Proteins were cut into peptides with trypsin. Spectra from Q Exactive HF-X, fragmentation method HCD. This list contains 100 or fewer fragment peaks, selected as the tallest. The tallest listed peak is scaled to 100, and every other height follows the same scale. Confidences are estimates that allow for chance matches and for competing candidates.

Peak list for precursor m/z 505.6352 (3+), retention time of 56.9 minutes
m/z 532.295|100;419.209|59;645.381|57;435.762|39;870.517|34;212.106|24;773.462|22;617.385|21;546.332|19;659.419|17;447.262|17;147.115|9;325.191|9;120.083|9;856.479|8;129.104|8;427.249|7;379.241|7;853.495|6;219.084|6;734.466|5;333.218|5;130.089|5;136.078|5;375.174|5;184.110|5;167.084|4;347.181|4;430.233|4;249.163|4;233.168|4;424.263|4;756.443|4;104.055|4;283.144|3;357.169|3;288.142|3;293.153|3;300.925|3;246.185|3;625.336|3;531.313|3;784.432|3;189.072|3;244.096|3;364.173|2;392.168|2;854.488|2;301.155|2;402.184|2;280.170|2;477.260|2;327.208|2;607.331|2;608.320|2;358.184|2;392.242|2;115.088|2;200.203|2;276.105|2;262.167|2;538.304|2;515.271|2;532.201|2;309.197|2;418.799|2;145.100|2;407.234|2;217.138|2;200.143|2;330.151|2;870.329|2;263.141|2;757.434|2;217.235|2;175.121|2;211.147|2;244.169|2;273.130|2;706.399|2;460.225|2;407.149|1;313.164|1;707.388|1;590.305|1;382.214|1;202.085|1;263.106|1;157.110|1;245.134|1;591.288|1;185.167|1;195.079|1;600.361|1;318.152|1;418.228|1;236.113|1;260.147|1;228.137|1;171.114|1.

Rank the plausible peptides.
1) RFDLIPNLVNSVK (secure, 99%)

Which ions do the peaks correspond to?
147.115,y1
246.185,y2
333.218,y3
447.262,y4
546.332,y5
659.419,y6
773.462,y7
870.517,y8
435.762,y8++
419.209,b3
532.295,b4
645.381,b5
856.479,b7
129.104,y1-H2O
130.089,y1-NH3
430.233,y4-NH3
756.443,y7-NH3
853.495,y8-NH3
427.249,y8-NH3++
402.184,b3-NH3
515.271,b4-NH3
617.385,a5
184.110,internal PN-CO
200.143,internal NL-CO
202.085,internal NS
211.147,internal IP
212.106,internal PN
228.137,internal NL
263.106,internal FD
283.144,internal VNS-H2O
301.155,internal VNS
325.191,internal IPN
327.208,internal NLV
424.263,internal PNLV
538.304,internal PNLVN
625.336,internal PNLVNS
120.083,immonium F

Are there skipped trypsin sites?
Number missed: 1, directly after R1.